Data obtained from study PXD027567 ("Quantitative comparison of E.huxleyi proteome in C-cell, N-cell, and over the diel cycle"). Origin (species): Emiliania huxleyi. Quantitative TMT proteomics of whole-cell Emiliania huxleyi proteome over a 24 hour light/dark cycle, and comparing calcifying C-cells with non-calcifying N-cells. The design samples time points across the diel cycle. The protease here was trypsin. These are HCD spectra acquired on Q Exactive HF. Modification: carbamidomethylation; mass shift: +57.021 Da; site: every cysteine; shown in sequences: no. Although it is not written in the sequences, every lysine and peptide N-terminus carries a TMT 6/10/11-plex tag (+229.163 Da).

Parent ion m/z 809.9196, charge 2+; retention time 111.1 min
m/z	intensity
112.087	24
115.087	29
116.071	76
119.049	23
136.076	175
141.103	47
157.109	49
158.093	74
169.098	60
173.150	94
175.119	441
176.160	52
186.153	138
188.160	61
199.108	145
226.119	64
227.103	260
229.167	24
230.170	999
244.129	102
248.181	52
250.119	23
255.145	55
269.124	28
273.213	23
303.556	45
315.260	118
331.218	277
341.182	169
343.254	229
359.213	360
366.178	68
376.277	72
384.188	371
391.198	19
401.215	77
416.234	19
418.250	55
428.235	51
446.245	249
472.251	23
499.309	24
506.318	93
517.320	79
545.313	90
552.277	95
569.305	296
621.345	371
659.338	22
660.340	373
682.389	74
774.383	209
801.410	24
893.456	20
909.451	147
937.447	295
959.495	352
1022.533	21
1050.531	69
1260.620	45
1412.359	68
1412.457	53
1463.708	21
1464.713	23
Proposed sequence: ESVDNYIPAPER
Match probability: 99%
Precursor error: +2.8 ppm | Share of listed intensity explained: 72% | Cleavages seen: 10 of 11 | Protein's organism: Emiliania huxleyi | Peptide ends: one end was not made by the enzyme | Order taken from the database: P10-E11
Fragment annotation:
175.119 y1
401.215 y3
472.251 y4
569.305 y5
682.389 y6
959.495 y8
1260.620 y11
359.213 b1
446.245 b2
545.313 b3
660.340 b4
774.383 b5
937.447 b6
1050.531 b7
157.109 y1-H2O
158.093 y1-NH3
384.188 y3-NH3
552.277 y5-NH3
428.235 b2-H2O
331.218 a1
418.250 a2
517.320 a3
909.451 a6
1022.533 a7
801.410 parent-NH3²⁺
141.103 PA-CO internal
169.098 PA internal
199.108 PE-CO internal
227.103 PE internal
391.198 NYI internal
112.087 immonium R-NH3
136.076 immonium Y
230.170 tag ion